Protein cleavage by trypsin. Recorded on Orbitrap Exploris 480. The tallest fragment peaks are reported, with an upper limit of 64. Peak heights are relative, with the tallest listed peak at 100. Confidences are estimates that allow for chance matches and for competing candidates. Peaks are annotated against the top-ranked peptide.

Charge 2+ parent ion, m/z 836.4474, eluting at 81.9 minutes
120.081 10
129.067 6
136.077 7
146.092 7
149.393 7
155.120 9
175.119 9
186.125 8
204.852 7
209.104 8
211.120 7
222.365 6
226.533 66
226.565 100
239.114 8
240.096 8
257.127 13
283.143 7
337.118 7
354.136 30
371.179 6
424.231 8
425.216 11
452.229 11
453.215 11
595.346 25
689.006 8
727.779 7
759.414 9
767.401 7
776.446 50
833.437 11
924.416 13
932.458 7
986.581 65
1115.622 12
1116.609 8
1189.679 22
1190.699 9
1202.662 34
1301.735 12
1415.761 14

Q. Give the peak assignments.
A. 120.081 -> immonium F, 175.119 -> y1, 239.114 -> b2-H2O, 240.096 -> b2-NH3, 257.127 -> b2, 354.136 -> b3-NH3, 452.229 -> b4-H2O, 453.215 -> b4-NH3, 759.414 -> y6-NH3, 776.446 -> y6, 986.581 -> y8, 1115.622 -> y9, 1202.662 -> y10, 1301.735 -> y11, 1415.761 -> y12

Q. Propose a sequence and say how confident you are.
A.
1. QQNVSEPIPPFFIR (99%)

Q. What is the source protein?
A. Eukaryotic translation initiation factor 3 subunit C (NIP1, S8FND6, Fomitopsis schrenkii), residues 119 to 132.

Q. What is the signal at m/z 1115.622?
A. The identity of the m/z 1115.622 peak is y9: the last 9 residues (EPIPPFFIR), charge 1+.